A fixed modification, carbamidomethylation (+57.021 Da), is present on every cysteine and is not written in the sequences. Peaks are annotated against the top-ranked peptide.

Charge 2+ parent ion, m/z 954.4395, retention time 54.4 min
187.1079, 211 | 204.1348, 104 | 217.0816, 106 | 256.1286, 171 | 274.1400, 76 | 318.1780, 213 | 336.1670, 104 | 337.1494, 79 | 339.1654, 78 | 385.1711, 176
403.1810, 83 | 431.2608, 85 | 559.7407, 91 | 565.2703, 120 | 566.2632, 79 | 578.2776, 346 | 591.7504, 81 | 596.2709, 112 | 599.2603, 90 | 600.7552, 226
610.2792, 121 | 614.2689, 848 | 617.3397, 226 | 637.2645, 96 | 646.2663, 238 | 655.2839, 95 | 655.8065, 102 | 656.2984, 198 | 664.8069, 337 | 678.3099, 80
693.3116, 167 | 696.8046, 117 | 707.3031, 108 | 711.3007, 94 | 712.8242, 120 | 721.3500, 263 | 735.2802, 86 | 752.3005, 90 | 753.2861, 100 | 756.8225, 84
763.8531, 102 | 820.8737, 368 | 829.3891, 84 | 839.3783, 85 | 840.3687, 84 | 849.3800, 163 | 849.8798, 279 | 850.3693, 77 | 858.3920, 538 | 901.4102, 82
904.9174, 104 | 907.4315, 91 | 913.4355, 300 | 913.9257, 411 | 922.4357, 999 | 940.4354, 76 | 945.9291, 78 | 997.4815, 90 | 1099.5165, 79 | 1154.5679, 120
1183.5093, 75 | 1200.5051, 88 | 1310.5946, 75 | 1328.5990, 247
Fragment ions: 922.4357 is precursor-CH4SO(2+), 664.8069 is y11-CH4SO(2+), 646.2663 is b11(2+), 617.3397 is y5, 318.1780 is y3, 187.1079 is b2, 385.1711 is b4-H2O, 256.1286 is b3-H2O, 696.8046 is y11(2+), 204.1348 is y2, 753.2861 is y6-NH3, 637.2645 is b11-H2O(2+), 559.7407 is y9-CH4SO(2+), 752.3005 is y6-H2O, 431.2608 is y4, 403.1810 is b4, 591.7504 is y9(2+), 945.9291 is precursor-NH3(2+), 274.1400 is b3
Possible peptides:
- SVSELPIM(ox)HQDWLNGK, carrying a potassium ion in place of a proton (+37.956 Da) at an undetermined site, highly likely, 90%
Neutral mass: 1906.864 Da

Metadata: In terms of species, the sample is from Homo sapiens. Recorded for this sample: strain: HUDEP-2. Protein cleavage by trypsin. The instrument in this experiment was Q Exactive; ions were fragmented by HCD.